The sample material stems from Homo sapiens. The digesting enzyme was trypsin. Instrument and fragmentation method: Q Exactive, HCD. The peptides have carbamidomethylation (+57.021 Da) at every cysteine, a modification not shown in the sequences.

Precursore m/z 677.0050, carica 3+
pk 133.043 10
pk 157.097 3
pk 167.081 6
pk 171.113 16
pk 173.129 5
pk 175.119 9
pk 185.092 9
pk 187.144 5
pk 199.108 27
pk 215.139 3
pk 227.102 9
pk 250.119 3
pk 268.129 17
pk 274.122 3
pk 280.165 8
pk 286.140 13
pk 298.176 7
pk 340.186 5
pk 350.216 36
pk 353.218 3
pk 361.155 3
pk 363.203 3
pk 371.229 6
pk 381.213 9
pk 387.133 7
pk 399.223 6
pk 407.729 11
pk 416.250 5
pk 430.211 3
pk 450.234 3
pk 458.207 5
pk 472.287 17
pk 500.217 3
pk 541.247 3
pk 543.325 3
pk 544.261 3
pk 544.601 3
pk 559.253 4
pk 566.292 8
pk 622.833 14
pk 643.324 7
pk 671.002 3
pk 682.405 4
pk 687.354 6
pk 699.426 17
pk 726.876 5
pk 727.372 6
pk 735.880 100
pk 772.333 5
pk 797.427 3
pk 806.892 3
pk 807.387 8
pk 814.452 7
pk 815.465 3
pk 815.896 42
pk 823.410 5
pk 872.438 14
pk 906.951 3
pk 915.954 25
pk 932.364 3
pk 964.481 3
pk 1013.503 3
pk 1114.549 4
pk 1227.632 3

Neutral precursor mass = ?
Applying (m/z − 1.00728) × 3 yields 2027.993 Da.

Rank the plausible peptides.
TPSLCPELTTDDARPLSR [0.99]

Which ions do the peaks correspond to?
m/z 175.119: y1
m/z 472.287: y4
m/z 699.426: y6
m/z 350.216: y6^2+
m/z 814.452: y7
m/z 407.729: y7^2+
m/z 566.292: y10^2+
m/z 622.833: y11^2+
m/z 687.354: y12^2+
m/z 735.880: y13^2+
m/z 815.896: y14^2+
m/z 872.438: y15^2+
m/z 915.954: y16^2+
m/z 964.481: y17^2+
m/z 643.324: y17^3+
m/z 199.108: b2
m/z 286.140: b3
m/z 399.223: b4
m/z 559.253: b5
m/z 682.405: y6-NH3
m/z 797.427: y7-NH3
m/z 1013.503: y9-NH3
m/z 1114.549: y10-NH3
m/z 1227.632: y11-NH3
m/z 726.876: y13-H2O^2+
m/z 727.372: y13-NH3^2+
m/z 806.892: y14-H2O^2+
m/z 807.387: y14-NH3^2+
m/z 906.951: y16-H2O^2+
m/z 268.129: b3-H2O
m/z 381.213: b4-H2O
m/z 541.247: b5-H2O
m/z 171.113: a2
m/z 371.229: a4
m/z 671.002: precursor-H2O^3+
m/z 157.097: internal-PS-CO
m/z 167.081: internal-PS-H2O
m/z 185.092: internal-PS
m/z 187.144: internal-LT-CO
m/z 215.139: internal-LT
m/z 227.102: internal-PE
m/z 274.122: internal-LC
m/z 280.165: internal-PSL-H2O
m/z 298.176: internal-PSL
m/z 340.186: internal-PEL
m/z 361.155: internal-SLC
m/z 387.133: internal-CPE
m/z 458.207: internal-PSLC
m/z 500.217: internal-LCPE
m/z 133.043: Imm-C(cam)